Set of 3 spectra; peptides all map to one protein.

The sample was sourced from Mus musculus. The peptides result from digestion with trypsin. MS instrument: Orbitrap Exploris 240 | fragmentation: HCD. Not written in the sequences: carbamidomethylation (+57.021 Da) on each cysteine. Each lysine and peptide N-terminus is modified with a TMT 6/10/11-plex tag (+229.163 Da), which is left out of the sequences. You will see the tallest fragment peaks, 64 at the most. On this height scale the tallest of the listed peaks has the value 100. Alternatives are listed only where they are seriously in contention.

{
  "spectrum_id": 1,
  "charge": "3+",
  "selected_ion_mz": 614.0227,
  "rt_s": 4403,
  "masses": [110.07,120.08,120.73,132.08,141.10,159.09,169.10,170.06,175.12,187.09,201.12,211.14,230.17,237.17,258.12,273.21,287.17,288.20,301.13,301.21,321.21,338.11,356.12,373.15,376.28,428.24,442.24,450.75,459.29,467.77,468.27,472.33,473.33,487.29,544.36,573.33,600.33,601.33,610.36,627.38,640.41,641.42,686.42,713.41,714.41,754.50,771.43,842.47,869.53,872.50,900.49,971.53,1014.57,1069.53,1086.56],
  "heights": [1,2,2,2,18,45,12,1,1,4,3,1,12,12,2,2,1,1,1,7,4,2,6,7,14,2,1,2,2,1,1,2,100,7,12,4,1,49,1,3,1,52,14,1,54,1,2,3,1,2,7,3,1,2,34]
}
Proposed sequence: AWNIWADIPAPK
P(correct): 99%
Assignments: 141.10 [int. PA-CO], 159.09 [imm(W)], 169.10 [int. PA], 211.14 [int. IP], 230.17 [tag ion], 237.17 [y2++], 258.12 [int. WA], 273.21 [a1+], 301.13 [int. WN], 301.21 [b1+], 321.21 [y4++], 373.15 [int. WAD], 376.28 [y1+], 459.29 [a2+], 473.33 [y2+], 487.29 [b2+], 544.36 [y3+], 573.33 [a3+], 601.33 [b3+], 641.42 [y4+], 686.42 [a4+], 714.41 [b4+], 754.50 [y5+], 869.53 [y6+], 872.50 [a5+], 900.49 [b5+], 971.53 [b6+], 1069.53 [b7-NH3+], 1086.56 [b7+]

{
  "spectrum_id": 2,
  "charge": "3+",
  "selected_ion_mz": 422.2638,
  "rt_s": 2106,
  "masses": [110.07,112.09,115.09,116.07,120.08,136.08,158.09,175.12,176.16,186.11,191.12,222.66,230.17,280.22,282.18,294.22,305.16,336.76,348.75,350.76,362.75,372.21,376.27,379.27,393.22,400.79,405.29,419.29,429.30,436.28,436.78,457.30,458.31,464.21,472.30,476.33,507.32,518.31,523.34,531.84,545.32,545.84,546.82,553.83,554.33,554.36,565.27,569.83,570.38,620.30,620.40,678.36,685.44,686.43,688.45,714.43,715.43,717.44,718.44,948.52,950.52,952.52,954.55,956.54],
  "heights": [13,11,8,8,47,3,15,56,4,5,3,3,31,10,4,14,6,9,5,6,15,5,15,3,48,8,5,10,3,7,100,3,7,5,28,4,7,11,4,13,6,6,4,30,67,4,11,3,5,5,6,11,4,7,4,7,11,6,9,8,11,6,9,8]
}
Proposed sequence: KIGDAFR
P(correct): 99%
Assignments: 112.09 [imm(R-NH3)], 120.08 [imm(F)], 158.09 [y1-NH3+], 175.12 [y1+], 230.17 [tag ion], 294.22 [b1++], 305.16 [y2-NH3+], 350.76 [b2++], 379.27 [b3++], 393.22 [y3+], 436.78 [b4++], 472.30 [b5++], 545.84 [b6++], 565.27 [y5+], 678.36 [y6+]

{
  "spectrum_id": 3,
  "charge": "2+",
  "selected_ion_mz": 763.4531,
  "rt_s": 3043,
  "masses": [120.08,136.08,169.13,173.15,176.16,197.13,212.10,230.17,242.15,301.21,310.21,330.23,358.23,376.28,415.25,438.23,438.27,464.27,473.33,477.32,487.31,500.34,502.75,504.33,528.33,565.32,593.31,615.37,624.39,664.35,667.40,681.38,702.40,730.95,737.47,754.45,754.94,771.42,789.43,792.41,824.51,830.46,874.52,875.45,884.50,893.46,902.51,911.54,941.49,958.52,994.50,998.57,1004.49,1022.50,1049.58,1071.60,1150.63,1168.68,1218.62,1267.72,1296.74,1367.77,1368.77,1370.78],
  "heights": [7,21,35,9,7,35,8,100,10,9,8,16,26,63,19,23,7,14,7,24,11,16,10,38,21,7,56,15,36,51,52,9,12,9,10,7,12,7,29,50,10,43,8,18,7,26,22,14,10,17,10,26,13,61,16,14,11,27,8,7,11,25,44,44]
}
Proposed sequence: QGLSSSIFTK
P(correct): 99%
Assignments: 120.08 [imm(F)], 230.17 [tag ion], 330.23 [a1+], 358.23 [b1+], 376.28 [y1+], 415.25 [b2+], 477.32 [y2+], 500.34 [a3+], 528.33 [b3+], 615.37 [b4+], 624.39 [y3+], 702.40 [b5+], 737.47 [y4+], 754.45 [parent-H2O++], 754.94 [parent-NH3++], 771.42 [b6-H2O+], 789.43 [b6+], 824.51 [y5+], 874.52 [a7+], 884.50 [b7-H2O+], 902.51 [b7+], 911.54 [y6+], 998.57 [y7+], 1049.58 [b8+], 1150.63 [b9+], 1168.68 [y9+]
Probably mixed in: AYEAQTEPVLQYYQK (3+, m/z 763.74): 464.27 [b2+], 504.33 [y2+], 593.31 [b3+], 664.35 [b4+], 667.40 [y3+], 792.41 [b5+], 830.46 [y4+], 893.46 [b6+], 958.52 [y5+], 1022.50 [b7+], 1071.60 [y6+], 1218.62 [b9+], 1267.72 [y8+]

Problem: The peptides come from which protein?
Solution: Alpha-aminoadipic semialdehyde dehydrogenase (Aldh7a1, Q9DBF1).

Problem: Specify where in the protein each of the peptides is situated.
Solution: AWNIWADIPAPK (98-109), KIGDAFR (116-122), QGLSSSIFTK (453-462).

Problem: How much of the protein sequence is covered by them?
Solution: Coverage: 29 of 539 residues, 5%.